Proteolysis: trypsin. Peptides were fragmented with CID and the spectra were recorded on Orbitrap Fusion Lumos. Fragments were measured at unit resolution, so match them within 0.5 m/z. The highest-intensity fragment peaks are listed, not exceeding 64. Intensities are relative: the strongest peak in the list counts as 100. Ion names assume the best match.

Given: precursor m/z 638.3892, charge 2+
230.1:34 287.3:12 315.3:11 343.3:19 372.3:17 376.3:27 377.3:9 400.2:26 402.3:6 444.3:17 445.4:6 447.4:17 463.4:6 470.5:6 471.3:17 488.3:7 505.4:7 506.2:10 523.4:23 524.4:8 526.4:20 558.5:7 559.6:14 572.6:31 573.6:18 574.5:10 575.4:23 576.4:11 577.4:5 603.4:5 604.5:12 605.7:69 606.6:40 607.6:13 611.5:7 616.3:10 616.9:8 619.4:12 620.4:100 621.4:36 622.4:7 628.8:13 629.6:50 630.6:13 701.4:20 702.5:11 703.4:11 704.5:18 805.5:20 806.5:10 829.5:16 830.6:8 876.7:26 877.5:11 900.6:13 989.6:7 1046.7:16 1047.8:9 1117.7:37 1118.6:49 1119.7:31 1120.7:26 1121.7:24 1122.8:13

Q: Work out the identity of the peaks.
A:
y1 376.3
y2 447.4
y3 575.4
y4 704.5
y5 805.5
y6 876.7
y7 989.6
b1 287.3
b2 400.2
b3 471.3
b4 572.6
b5 701.4
b6 829.5
b7 900.6
y3-NH3 558.5
a2 372.3
precursor-H2O++ 629.6
y1 isotope 377.3
y3 isotope 576.4
b5 isotope 702.5
y5 isotope 806.5
b6 isotope 830.6
y6 isotope 877.5

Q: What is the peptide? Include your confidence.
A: [+229.1629]-GIATEQAK[+229.1629] 99%